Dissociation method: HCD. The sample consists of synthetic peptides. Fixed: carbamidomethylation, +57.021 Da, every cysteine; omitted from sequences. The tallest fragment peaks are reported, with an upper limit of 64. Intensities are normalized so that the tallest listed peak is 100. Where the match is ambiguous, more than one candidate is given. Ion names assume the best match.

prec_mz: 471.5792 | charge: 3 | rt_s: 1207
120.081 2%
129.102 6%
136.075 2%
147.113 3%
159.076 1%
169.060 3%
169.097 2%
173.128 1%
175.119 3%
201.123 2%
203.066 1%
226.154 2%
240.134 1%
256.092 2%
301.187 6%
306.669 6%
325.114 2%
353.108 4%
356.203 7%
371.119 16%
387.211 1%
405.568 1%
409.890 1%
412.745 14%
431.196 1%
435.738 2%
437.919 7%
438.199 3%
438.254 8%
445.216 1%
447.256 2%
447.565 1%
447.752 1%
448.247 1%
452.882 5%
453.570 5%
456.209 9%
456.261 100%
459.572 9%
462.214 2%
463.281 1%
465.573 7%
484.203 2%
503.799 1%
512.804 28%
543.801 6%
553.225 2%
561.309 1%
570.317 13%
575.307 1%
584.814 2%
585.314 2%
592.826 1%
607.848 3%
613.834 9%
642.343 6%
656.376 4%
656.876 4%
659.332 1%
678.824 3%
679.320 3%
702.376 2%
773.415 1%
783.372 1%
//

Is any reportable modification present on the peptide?
No, none.

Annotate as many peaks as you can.
175.12  y1
306.67  y5^2+
356.20  y6^2+
412.75  y7^2+
456.26  y8^2+
512.80  y9^2+
570.32  y10^2+
613.83  y11^2+
642.34  y12^2+
447.26  y8-H2O^2+
447.75  y8-NH3^2+
503.80  y9-H2O^2+
561.31  y10-H2O^2+
169.06  b2-H2O
256.09  b3-H2O
371.12  b4-H2O
484.20  b5-H2O
159.08  a2
465.57  precursor-H2O^3+
173.13  internal-IS-CO
201.12  internal-IS
203.07  internal-SD

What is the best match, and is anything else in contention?
EGSDISLVGSHRR, 99%